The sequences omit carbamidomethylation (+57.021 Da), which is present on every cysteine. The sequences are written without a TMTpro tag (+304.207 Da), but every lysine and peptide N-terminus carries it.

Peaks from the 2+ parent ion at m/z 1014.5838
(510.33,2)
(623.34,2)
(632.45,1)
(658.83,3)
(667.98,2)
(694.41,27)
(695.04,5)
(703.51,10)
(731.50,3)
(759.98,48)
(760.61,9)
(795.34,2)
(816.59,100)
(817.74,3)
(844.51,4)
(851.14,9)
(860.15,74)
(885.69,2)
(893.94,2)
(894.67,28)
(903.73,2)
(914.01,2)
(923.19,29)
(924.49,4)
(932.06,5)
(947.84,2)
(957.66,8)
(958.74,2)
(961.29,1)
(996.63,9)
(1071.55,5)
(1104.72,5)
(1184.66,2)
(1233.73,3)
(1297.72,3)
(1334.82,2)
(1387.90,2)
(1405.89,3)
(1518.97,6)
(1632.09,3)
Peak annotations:
  510.33 y5
  623.34 y6 +L
  694.41 y7 +A
  795.34 y8 +T
  924.49 y9 +E
  1071.55 y10 +F
  1184.66 y11 +L
  1297.72 y12 +L
  632.45 b3 +DLV
  731.50 b4 +V
  844.51 b5 +L
  957.66 b6 +L
  1104.72 b7 +F
  1233.73 b8 +E
  1334.82 b9 +T
  1405.89 b10 +A
  1518.97 b11 +L
  1632.09 b12 +L
  1387.90 b10-H2O
  703.51 a4
  816.59 a5
  958.74 b6 iso1
Proposed sequence: DLVVLLFETALLSSGF
Assignment confidence: 99%
Lower-ranked matches: none
PTMs: only the fixed ones
Elemental formula: C90[13C]7H155N17[15N]2O27
Mass error: +0.7 ppm
Matched intensity: 46%
Cleavages seen: 10 of 15
Neutral mass: 2027.153 Da

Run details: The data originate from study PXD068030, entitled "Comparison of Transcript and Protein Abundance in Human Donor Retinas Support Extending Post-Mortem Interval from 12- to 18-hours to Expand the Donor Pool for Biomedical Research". Organism of origin: Homo sapiens. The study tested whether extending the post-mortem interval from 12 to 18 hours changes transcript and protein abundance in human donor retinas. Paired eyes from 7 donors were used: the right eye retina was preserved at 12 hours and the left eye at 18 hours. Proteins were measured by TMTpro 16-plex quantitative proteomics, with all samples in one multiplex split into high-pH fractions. The sample was digested using trypsin. Fragmentation: CID; instrument: Orbitrap Eclipse. MS2 resolution: low (0.5 m/z tolerance).